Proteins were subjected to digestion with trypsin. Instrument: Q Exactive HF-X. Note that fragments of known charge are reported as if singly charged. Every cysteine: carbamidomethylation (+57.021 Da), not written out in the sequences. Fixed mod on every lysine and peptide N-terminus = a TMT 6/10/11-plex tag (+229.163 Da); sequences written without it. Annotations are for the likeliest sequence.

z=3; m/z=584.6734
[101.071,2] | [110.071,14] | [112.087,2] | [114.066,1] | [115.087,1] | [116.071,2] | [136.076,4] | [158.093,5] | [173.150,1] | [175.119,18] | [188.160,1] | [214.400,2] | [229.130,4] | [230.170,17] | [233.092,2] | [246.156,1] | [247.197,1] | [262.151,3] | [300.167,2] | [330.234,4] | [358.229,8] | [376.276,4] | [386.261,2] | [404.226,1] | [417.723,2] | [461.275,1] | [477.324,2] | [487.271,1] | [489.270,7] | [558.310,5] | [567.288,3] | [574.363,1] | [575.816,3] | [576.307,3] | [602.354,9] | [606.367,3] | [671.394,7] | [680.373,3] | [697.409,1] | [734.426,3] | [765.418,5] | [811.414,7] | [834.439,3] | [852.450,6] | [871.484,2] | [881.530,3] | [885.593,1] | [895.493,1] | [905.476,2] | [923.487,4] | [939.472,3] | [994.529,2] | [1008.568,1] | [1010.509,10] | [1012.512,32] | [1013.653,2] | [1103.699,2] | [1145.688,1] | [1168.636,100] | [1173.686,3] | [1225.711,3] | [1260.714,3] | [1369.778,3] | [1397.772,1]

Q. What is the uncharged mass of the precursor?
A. Using (m/z − 1.00728) × 3, the mass is 1750.998 Da.

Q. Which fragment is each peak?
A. 376.28: y(1) +K; 477.32: y(2) +T; 606.37: y(3) +E; 734.43: y(4) +Q; 871.48: y(5) +H; 358.23: b(1) +Q; 487.27: b(2) +E; 558.31: b(3) +A; 671.39: b(4) +L; 881.53: b(6) +PL; 330.23: a(1); 101.07: Q immonium; 110.07: H immonium; 230.17: cleaved tag

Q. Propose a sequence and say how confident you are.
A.
1) QEALPLHQETK	almost certain

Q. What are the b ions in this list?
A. b1, b2, b3, b4 and b6.

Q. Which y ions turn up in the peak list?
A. y1, y2, y3, y4 and y5.

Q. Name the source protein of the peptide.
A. Kinectin (KTN1, Q86UP2), residues 191 to 201.

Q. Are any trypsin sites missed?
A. None present.